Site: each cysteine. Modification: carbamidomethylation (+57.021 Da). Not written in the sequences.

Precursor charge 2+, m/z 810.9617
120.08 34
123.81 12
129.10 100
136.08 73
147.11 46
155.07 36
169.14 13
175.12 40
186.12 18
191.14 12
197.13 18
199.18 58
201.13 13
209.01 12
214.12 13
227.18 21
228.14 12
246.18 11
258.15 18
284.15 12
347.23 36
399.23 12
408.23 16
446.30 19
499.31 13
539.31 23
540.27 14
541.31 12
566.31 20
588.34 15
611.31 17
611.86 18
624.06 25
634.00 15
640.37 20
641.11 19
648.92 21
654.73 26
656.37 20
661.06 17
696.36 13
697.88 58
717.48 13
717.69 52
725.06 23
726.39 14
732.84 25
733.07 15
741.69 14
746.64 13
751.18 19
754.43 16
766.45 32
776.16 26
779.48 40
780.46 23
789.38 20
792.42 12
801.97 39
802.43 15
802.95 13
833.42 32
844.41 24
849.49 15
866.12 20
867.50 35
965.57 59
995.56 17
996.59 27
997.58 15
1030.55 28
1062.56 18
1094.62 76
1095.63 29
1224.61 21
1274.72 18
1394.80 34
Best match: LIDGKESVGYLVTVK
How sure: confident, 99%
Modified residues: none | Formula: C74H125N17O23 | Calculated monoisotopic mass: 1619.9134 Da | Precursor error: -2.8 ppm | Backbone bonds with an ion: 12 of 14
Interpreted peaks: 129.10 -> y1-H2O; 136.08 -> imm Y; 147.11 -> y1; 199.18 -> a2; 227.18 -> b2; 246.18 -> y2; 347.23 -> y3; 399.23 -> b4; 446.30 -> y4; 539.31 -> y10-NH3²⁺; 588.34 -> b11²⁺; 611.86 -> y11²⁺; 640.37 -> y12²⁺; 656.37 -> b6; 697.88 -> y13²⁺; 754.43 -> y14²⁺; 779.48 -> y7; 801.97 -> p-H2O²⁺; 965.57 -> y9; 1062.56 -> b10; 1094.62 -> y10; 1274.72 -> b12

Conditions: Proteolysis was carried out with trypsin. Spectra were acquired by HCD fragmentation; the instrument was LTQ Orbitrap Elite.